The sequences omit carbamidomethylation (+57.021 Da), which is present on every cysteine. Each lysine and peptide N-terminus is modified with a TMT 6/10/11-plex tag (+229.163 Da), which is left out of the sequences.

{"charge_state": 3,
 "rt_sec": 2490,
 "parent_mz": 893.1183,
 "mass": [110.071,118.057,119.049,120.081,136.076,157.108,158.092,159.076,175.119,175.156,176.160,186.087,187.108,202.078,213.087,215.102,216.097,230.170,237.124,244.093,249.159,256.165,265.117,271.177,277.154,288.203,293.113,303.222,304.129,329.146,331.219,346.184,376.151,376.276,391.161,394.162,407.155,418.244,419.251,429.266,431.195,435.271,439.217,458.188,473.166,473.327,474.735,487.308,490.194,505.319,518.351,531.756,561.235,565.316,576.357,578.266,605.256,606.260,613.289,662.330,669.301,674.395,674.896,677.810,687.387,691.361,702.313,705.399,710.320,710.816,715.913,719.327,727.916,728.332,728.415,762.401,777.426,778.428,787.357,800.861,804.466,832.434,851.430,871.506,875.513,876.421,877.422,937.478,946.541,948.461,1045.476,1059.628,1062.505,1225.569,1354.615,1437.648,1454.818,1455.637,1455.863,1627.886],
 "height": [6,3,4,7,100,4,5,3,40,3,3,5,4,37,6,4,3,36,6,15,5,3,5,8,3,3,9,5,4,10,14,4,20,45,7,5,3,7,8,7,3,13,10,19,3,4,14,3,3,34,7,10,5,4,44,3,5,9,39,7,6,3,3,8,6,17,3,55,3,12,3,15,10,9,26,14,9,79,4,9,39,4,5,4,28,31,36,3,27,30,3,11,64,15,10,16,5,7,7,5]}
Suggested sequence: AQFDADANYETYLAAVEAEK (0.99)
Cleavages seen: 15 of 19
Observed mass: 2676.333 Da
Fragment annotation: 120.081 immonium F | 136.076 immonium Y | 158.092 internal AN-CO | 186.087 internal AN | 230.170 cleaved tag | 237.124 internal TY-CO | 249.159 internal YL-CO | 256.165 internal LAA | 265.117 internal TY | 277.154 internal YL | 293.113 internal YE | 376.151 internal YET-H2O | 376.276 y1 | 391.161 internal QFD | 394.162 internal YET | 407.155 internal NYE | 429.266 b2 | 487.308 y2-H2O | 505.319 y2 | 576.357 y3 | 687.387 y4-H2O | 691.361 b4 | 705.399 y4 | 762.401 b5 | 804.466 y5 | 877.422 b6 | 946.541 y7 | 948.461 b7 | 1045.476 b8-NH3 | 1059.628 y8 | 1062.505 b8 | 1225.569 b9 | 1354.615 b10 | 1437.648 b11-H2O

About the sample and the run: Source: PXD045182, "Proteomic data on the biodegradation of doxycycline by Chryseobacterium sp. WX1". The origin of the sample is Chryseobacterium sp. P567. The peptides come from proteins digested with trypsin. Note that the data were acquired on Orbitrap Exploris 480 with HCD fragmentation.